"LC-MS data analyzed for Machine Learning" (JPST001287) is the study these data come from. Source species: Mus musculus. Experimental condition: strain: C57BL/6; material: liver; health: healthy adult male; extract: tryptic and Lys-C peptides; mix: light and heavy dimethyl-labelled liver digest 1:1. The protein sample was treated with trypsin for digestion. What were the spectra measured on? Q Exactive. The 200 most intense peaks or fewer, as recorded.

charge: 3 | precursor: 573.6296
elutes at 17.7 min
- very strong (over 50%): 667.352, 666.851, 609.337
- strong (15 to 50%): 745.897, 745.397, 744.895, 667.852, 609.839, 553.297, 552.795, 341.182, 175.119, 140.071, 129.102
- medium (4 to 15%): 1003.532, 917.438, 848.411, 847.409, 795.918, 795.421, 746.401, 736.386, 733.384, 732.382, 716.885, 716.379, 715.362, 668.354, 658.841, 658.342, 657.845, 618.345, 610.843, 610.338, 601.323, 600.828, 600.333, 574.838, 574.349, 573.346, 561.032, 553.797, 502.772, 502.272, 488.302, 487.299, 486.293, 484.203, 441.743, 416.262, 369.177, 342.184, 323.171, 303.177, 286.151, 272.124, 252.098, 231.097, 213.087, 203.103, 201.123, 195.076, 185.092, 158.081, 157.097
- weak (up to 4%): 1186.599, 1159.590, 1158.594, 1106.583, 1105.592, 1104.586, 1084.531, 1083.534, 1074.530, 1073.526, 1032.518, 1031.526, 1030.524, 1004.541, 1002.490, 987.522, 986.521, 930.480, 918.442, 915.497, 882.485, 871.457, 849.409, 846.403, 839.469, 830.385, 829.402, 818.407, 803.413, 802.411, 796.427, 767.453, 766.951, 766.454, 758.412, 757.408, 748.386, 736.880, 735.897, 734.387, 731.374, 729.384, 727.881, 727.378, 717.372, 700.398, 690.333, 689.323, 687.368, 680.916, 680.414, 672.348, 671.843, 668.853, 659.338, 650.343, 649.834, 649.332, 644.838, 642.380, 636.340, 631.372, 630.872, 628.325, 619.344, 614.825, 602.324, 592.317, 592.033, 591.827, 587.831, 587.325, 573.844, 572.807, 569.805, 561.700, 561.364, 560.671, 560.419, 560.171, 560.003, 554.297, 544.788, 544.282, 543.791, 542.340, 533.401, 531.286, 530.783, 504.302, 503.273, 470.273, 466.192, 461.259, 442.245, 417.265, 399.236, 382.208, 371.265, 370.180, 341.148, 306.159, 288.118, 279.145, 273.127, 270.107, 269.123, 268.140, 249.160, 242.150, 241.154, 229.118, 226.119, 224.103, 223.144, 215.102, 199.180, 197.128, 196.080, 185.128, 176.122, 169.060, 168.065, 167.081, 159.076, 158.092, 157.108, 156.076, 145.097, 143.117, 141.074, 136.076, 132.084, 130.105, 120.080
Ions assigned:
  175.119 y1 +R
  303.177 y2 +Q
  416.262 y3 +L
  487.299 y4 +A
  618.345 y5 +M
  732.382 y6 +N
  847.409 y7 +D
  1003.532 y8 +K(+28.03)
  502.272 y8 2+
  1104.586 y9 +T
  552.795 y9 2+
  609.337 y10 2+ +L
  666.851 y11 2+ +D
  716.379 y12 2+ +V
  744.895 y13 2+ +G
  795.421 y14 2+ +T
  231.097 b2 +ET
  288.118 b3 +G
  157.108 y1-H2O
  158.092 y1-NH3
  286.151 y2-NH3
  399.236 y3-NH3
  470.273 y4-NH3
  715.362 y6-NH3
  829.402 y7-H2O
  830.385 y7-NH3
  543.791 y9-H2O 2+
  544.282 y9-NH3 2+
  600.333 y10-H2O 2+
  657.845 y11-H2O 2+
  658.342 y11-NH3 2+
  735.897 y13-H2O 2+
  736.386 y13-NH3 2+
  213.087 b2-H2O
  270.107 b3-H2O
  369.177 b4-H2O
  484.203 b5-H2O
  1083.534 b10-H2O
  203.103 a2
  129.102 int GV-CO
  157.097 int GV
  159.076 int TG
  185.128 int AL
  201.123 int DL-CO
  215.102 int VD
  229.118 int DL
  242.150 int LQ
  272.124 int GVD
  371.265 int LTK(+28.03)
  486.293 int DLTK(+28.03)
  130.105 int GV-CO M+1
  176.122 y1 M+1
  273.127 int GVD M+1
  370.180 b4-H2O M+1
  417.265 y3 M+1
  488.302 y4 M+1
  502.772 y8 2+ M+1
  503.273 y8 2+ M+2
  544.788 y9-NH3 2+ M+1
  553.297 y9 2+ M+1
  553.797 y9 2+ M+2
  554.297 y9 2+ M+3
  609.839 y10 2+ M+1
  610.338 y10 2+ M+2
  610.843 y10 2+ M+3
  619.344 y5 M+1
  658.841 y11-NH3 2+ M+1
  659.338 y11-NH3 2+ M+2
  667.352 y11 2+ M+1
  667.852 y11 2+ M+2
  668.354 y11 2+ M+3
  716.885 y12 2+ M+1
  733.384 y6 M+1
  734.387 y6 M+2
  745.397 y13 2+ M+1
  745.897 y13 2+ M+2
  746.401 y13 2+ M+3
  795.918 y14 2+ M+1
  848.411 y7 M+1
  849.409 y7 M+2
  1004.541 y8 M+1
  1084.531 b10-H2O M+1
  1105.592 y9 M+1
Call: ETGVDLTK(+28.03)DNMALQR
ID confidence: high, 90%
Modified residues: dimethylation on K8; Elemental formula: C71H123N21O26S; Share of listed intensity explained: 72%; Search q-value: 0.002; Protein match: Stress-70 protein, mitochondrial (Hspa9, P38647); Residues: 293-307; Precursor neutral mass: 1717.867 Da